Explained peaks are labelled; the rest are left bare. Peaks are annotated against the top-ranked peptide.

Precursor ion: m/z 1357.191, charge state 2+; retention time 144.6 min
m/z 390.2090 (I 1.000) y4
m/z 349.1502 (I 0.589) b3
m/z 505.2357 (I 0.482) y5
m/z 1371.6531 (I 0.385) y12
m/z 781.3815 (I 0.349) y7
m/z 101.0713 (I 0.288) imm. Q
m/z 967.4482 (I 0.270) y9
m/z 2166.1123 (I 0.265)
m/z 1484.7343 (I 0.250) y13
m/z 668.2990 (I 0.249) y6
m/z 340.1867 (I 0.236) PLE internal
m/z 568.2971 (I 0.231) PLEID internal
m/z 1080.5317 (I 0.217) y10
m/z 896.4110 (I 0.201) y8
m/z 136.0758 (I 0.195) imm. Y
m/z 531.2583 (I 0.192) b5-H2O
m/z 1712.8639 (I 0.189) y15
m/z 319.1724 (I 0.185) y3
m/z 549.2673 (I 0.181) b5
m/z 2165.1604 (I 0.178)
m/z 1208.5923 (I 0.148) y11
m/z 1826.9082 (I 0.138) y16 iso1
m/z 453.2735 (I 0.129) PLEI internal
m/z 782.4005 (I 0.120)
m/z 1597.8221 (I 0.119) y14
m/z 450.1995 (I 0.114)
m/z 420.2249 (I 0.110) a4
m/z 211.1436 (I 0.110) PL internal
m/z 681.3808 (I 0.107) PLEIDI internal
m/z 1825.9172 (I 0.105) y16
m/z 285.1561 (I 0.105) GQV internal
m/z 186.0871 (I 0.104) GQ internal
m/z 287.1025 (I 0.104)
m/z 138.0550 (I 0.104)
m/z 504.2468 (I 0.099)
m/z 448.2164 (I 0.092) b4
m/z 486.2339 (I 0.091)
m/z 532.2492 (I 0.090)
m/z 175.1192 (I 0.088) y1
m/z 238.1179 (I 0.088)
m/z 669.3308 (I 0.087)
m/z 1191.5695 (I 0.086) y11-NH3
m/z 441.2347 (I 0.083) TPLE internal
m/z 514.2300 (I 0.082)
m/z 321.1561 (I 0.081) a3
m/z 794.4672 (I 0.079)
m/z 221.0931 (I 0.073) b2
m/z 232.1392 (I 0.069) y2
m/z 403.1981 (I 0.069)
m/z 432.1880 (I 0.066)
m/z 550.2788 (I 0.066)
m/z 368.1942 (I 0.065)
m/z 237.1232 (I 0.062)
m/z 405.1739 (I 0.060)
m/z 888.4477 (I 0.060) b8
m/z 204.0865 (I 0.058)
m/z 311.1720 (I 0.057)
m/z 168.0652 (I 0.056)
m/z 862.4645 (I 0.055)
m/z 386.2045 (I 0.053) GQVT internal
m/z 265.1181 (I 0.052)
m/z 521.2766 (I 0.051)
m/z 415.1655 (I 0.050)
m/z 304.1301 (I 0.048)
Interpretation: YGQVTPLEIDILYQLADLYN[Deamidated]ASGR (0.99)
Mods: deamidation on N20; Molecular formula: C123H189N29O40; Monoisotopic mass: 2712.3647 Da; Matched intensity: 76%; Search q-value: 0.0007; Protein: Electrogenic aspartate/glutamate antiporter SLC25A12, mitochondrial (Slc25a12, Q8BH59); Location: 260-283; Measured neutral mass: 2712.367 Da; Order not shown by the fragments: Y1-G2, P6-E8

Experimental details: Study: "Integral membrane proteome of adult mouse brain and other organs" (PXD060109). The sample is from Mus musculus. Conditions of this sample: genotype: wild type; material: skeletal muscle; extract: integral membrane fraction (carbonate-extracted); time: adult. The protease here was trypsin.